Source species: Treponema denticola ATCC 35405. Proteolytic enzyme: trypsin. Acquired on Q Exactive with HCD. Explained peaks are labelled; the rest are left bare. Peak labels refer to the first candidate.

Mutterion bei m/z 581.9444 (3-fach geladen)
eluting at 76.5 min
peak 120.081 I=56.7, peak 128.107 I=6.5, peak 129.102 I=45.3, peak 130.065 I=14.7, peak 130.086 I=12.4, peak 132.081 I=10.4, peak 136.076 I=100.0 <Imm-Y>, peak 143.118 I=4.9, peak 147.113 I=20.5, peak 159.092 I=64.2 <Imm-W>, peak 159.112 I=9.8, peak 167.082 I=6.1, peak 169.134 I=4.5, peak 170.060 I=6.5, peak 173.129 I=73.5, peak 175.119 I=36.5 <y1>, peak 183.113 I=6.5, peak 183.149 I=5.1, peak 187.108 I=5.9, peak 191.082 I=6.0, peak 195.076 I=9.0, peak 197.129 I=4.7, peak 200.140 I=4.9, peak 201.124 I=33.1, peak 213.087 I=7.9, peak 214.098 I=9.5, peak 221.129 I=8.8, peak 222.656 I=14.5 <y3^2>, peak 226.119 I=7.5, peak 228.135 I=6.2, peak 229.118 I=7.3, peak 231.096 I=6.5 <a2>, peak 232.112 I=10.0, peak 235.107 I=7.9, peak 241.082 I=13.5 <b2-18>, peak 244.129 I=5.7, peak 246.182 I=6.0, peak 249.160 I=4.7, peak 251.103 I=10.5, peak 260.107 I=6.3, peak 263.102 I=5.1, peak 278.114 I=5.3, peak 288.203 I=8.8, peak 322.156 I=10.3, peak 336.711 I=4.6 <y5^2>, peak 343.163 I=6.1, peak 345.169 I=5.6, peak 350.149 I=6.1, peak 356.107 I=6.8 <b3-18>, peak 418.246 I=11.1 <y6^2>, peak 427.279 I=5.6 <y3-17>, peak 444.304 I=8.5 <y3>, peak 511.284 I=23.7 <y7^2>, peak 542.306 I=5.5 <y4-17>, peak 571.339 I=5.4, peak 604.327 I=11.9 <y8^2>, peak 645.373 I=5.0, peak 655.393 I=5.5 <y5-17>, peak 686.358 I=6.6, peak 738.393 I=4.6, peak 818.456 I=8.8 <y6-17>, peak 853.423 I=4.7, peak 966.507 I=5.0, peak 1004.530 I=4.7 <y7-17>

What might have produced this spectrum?
EEDYWWYLDLRR (very strong, 99%)